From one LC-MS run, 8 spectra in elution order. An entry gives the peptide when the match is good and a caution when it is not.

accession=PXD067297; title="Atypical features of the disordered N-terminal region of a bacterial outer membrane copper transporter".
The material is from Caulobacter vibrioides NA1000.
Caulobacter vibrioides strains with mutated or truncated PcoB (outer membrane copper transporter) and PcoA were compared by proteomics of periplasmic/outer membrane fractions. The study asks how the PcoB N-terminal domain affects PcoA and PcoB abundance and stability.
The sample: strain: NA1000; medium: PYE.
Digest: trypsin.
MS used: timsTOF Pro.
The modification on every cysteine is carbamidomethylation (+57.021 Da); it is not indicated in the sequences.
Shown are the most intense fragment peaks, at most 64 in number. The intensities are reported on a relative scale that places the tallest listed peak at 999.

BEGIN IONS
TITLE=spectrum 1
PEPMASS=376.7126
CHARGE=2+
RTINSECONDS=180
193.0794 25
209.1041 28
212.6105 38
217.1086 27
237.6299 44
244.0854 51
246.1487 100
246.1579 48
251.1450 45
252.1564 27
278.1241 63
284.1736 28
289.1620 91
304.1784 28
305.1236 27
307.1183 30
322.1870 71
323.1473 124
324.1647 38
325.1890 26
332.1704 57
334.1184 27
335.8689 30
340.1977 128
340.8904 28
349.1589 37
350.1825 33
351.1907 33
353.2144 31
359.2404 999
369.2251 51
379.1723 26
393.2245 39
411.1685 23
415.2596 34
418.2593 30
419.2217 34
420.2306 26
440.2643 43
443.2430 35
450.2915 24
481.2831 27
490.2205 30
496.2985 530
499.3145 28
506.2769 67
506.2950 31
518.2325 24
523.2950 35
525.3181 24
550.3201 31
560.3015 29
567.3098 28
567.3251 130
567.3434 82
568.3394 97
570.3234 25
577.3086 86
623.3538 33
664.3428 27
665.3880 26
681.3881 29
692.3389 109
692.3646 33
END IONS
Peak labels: y3 = 359.2404, y4 = 496.2985, int(NAH) = 323.1473, y5 = 567.3434, int(AHL) = 322.1870, y2 = 246.1579, int(AHLA) = 393.2245, y5-NH3 = 550.3201, b6-H2O = 560.3015, y6 = 681.3881, int(AH) = 209.1041, y5++ = 284.1736, y6-NH3 = 664.3428
ID: ANAHLAR (probable)
Modified residues: none
Molecular formula: C31H53N13O9
Error: +2.3 ppm
Matched intensity: 48%

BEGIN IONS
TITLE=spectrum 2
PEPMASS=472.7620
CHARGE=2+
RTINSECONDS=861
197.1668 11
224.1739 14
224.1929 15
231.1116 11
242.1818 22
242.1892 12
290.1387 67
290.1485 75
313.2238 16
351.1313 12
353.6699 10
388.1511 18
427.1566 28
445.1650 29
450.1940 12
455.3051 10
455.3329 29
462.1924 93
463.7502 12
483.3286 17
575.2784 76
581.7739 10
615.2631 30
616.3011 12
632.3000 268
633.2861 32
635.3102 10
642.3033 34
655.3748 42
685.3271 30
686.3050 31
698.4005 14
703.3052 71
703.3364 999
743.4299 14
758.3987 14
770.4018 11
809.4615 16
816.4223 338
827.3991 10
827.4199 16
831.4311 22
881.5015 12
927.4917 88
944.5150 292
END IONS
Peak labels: y7 = 703.3364, y8 = 816.4223, precursor = 944.5150, y6 = 632.3000, y4 = 462.1924, y5 = 575.2784, y2 = 290.1485, b7 = 655.3748, y7-NH3 = 686.3050, y7-H2O = 685.3271, a5 = 455.3329, y4-NH3 = 445.1650, y3-NH3 = 388.1511, b5 = 483.3286, b3 = 313.2238, b2-H2O = 224.1739, b2 = 242.1892, b8 = 770.4018
ID: KIAGLGDDR (secure)
Modified residues: none
Molecular formula: C39H69N13O14
Error: +0.8 ppm
Matched intensity: 80%

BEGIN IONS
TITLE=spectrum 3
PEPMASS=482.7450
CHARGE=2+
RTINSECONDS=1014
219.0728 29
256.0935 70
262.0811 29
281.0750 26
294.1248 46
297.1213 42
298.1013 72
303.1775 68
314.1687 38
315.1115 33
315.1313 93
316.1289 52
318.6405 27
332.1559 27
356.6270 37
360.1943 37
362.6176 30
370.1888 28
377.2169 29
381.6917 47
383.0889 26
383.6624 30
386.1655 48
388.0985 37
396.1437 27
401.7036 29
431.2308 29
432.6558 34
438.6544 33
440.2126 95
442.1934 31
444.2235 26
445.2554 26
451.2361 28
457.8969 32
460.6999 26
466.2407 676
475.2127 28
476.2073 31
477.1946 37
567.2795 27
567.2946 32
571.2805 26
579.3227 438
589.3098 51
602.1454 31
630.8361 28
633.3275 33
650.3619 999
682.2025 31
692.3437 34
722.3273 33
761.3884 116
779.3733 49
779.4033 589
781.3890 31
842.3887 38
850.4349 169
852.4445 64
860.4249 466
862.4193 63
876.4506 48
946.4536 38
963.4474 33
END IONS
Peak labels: y6 = 650.3619, y4 = 466.2407, y7 = 779.4033, y5 = 579.3227, y8 = 850.4349, y7-H2O = 761.3884, b3 = 315.1313, b3-NH3 = 298.1013, y3 = 303.1775, b4 = 386.1655, y7-NH3++ = 381.6917, b3-H2O = 297.1213, int(EAI) = 314.1687, y6-NH3 = 633.3275
ID: NAEAIYAGR (secure)
Modified residues: none
Molecular formula: C41H65N13O14
Error: -2.0 ppm
Matched intensity: 61%

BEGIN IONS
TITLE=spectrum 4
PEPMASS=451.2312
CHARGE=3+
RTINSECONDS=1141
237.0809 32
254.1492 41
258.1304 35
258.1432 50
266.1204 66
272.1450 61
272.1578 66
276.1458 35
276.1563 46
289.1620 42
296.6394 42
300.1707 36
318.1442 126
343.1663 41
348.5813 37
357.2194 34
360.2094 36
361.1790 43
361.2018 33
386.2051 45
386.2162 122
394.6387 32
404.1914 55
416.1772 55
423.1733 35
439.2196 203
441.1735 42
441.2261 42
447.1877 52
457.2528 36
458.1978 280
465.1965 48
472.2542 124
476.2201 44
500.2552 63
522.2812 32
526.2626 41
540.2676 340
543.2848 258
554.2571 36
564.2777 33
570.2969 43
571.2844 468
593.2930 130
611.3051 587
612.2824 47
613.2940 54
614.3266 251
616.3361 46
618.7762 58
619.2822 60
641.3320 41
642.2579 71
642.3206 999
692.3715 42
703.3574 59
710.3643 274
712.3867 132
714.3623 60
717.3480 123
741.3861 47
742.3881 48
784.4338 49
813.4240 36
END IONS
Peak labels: b6 = 642.3206, y5 = 611.3051, b5 = 571.2844, y4 = 540.2676, b4 = 458.1978, y6 = 710.3643, a5 = 543.2848, a6 = 614.3266, y3 = 439.2196, y5-H2O = 593.2930, y2-H2O = 258.1432, int(ATYE) = 465.1965, b7 = 741.3861, y2 = 276.1563, b4-NH3 = 441.1735, y6-H2O = 692.3715, b5-NH3 = 554.2571
ID: ADRDIAVATYEK (secure)
Modified residues: none
Molecular formula: C58H94N16O21
Error: -4.6 ppm
Matched intensity: 62%

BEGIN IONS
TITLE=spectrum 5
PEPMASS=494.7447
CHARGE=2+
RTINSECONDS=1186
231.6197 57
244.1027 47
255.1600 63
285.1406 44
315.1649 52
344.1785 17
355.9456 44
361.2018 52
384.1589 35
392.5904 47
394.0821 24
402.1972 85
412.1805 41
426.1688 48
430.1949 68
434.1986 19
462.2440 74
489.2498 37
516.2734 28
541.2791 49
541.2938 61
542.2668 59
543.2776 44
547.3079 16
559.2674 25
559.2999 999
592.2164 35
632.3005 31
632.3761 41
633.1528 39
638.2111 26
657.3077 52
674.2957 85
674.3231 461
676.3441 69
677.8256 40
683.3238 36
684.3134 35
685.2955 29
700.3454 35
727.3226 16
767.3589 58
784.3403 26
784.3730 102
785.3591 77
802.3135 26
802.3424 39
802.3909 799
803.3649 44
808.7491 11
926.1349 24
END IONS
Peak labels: y4 = 559.2999, y6 = 802.3909, y5 = 674.3231, y6-H2O = 784.3730, a4 = 402.1972, y6-NH3 = 785.3591, y3 = 462.2440, b4 = 430.1949, y4-H2O = 541.2938, y4-NH3 = 542.2668, b3 = 315.1649, y2 = 361.2018, y5-NH3 = 657.3077, b4-H2O = 412.1805, y2-NH3 = 344.1785
ID: SVQDPTWR (secure)
Modified residues: none
Molecular formula: C43H65N13O14
Error: -2.6 ppm
Matched intensity: 69%

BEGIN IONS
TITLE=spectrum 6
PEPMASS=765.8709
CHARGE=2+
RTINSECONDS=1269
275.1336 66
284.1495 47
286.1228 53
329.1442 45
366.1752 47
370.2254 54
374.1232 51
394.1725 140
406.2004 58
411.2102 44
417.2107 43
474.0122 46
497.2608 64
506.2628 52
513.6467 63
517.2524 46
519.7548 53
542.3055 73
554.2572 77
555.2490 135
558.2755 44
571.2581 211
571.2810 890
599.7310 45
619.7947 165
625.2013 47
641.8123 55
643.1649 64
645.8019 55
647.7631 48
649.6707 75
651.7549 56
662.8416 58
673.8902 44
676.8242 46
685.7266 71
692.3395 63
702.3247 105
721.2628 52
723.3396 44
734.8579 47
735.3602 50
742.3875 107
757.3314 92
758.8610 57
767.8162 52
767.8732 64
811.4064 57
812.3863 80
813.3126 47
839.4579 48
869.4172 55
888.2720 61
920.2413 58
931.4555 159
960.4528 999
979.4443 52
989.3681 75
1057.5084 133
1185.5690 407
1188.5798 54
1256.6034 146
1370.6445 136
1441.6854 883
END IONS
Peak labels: b9 = 960.4528, y7 = 571.2810, b15 = 1441.6854, b12 = 1185.5690, b13-H2O++ = 619.7947, b13 = 1256.6034, b14 = 1370.6445, b10 = 1057.5084, b7 = 742.3875, y8 = 702.3247, b8-NH3 = 812.3863, y7-NH3 = 554.2572, b5 = 542.3055, y3 = 275.1336, b8-H2O++ = 406.2004, b8-H2O = 811.4064, b3 = 370.2254, int(MPG) = 286.1228, b14-H2O++ = 676.8242, y4-NH3 = 329.1442, y5 = 417.2107
ID: NRVTAAESMPGAANAA (secure)
Modified residues: none
Molecular formula: C61H103N21O23S
Error: +1.0 ppm
Matched intensity: 62%

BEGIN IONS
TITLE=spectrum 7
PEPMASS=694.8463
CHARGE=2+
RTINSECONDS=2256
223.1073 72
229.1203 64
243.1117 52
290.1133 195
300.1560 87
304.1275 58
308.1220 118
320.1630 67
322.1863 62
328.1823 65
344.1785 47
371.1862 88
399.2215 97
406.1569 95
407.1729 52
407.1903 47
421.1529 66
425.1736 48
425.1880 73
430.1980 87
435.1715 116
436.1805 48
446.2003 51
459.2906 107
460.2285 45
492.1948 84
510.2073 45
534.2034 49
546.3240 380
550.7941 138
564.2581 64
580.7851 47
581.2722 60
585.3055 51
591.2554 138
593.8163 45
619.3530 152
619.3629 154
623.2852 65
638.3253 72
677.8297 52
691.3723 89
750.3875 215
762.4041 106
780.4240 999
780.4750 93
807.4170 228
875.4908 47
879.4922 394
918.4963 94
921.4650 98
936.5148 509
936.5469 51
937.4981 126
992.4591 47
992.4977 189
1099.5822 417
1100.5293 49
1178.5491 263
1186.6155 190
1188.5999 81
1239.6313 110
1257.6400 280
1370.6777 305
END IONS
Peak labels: y7 = 780.4240, y9 = 936.5148, y10 = 1099.5822, y8 = 879.4922, y5 = 546.3240, y12 = 1257.6400, b3 = 290.1133, y11 = 1186.6155, b6-H2O = 591.2554, int(SYG) = 308.1220, b4-H2O = 435.1715, y12-H2O = 1239.6313, y4 = 459.2906, y7-H2O = 762.4041, y9-H2O = 918.4963, b5-H2O = 492.1948, int(YGV) = 320.1630, y11-NH3++ = 585.3055, int(SYGV) = 407.1903, b5 = 510.2073, y11++ = 593.8163
ID: MASYGVSFSQLAK (secure)
Modified residues: none
Molecular formula: C62H97N15O19S
Error: -1.8 ppm
Matched intensity: 53%

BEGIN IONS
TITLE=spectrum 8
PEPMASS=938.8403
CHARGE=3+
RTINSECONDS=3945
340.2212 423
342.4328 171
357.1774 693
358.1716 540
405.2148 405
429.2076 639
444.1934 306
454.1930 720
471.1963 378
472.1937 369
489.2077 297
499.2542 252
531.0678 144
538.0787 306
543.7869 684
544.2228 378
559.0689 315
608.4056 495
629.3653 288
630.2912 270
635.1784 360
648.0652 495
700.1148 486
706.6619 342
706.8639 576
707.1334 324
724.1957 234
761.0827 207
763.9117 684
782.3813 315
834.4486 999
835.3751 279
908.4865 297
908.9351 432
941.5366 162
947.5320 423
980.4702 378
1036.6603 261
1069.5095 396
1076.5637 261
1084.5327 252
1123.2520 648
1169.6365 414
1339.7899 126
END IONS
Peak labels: y7 = 834.4486, y8 = 947.5320, b4-H2O = 471.1963, b7-H2O = 782.3813, b4 = 489.2077, y9 = 1076.5637, b11 = 1084.5327
ID: QCSLPLTGAGVVDLLITELGVFEINR (uncertain)